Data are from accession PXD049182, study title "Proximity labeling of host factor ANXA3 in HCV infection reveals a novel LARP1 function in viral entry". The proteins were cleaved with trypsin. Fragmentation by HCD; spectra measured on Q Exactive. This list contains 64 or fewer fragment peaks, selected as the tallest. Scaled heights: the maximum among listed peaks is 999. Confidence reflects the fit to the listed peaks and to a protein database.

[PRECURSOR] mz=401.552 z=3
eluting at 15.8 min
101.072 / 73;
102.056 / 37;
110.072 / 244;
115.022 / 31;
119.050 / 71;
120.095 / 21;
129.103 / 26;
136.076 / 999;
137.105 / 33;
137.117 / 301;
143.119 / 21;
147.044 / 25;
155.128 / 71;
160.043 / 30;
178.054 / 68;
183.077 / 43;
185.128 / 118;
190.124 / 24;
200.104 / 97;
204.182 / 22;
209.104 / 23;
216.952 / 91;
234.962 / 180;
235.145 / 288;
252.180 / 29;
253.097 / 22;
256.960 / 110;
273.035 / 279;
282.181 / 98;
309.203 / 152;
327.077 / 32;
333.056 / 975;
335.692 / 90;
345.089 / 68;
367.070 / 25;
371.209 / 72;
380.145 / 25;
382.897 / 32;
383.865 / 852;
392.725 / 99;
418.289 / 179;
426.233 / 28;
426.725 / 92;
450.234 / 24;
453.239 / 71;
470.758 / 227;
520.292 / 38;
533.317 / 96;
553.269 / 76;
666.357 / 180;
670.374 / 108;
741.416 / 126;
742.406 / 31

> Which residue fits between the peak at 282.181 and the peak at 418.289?
The gap amounts to 136.108; the matching residue is lysine (K) with a heavy SILAC label at residue mass 136.109.

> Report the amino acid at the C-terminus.
R = arginine.

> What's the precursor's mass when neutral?
1201.634 Da. Working: subtract the proton mass 1.00728 from the m/z, then multiply by 3.

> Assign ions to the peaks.
185.128  y1 +R(+10)
282.181  y2 +P
418.289  y3 +K(+8)
533.317  y4 +D
670.374  y5 +H
335.692  y5++
741.416  y6 +A
371.209  y6++
470.758  y8++ +AQ
520.292  y9++ +V
426.233  y7-H2O++
426.725  y7-NH3++
235.145  a2
101.072  imm(Q)
110.072  imm(H)
136.076  imm(Y)

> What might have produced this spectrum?
YVAQAHDK(+8)PR(+10)
Estimated probability: 99%

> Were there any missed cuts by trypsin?
No, none.

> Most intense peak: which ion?
That peak, m/z 136.076, is imm(Y): the immonium ion of tyrosine.

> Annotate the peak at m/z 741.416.
That peak, m/z 741.416, is y6: the last 6 residues (AHDKPR), charge 1+.

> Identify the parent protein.
Heat shock protein 75 kDa, mitochondrial (TRAP1, Q12931, Homo sapiens), residues 317 to 326.